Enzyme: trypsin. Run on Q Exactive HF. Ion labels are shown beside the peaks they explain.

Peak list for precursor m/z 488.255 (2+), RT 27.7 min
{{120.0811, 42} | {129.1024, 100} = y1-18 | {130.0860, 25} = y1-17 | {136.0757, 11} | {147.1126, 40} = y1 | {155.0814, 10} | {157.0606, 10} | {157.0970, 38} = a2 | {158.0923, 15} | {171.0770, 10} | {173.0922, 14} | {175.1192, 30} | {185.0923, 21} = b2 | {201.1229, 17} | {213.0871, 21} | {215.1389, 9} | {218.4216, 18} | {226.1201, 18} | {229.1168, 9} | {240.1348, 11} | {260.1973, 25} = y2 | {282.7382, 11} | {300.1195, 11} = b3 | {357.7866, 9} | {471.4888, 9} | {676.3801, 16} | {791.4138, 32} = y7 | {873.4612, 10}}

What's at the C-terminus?
Lysine (K)

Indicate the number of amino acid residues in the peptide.
9 residues.

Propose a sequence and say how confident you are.
SPDSTVELK
Conf.: almost certain, 99%
Also possible: none in contention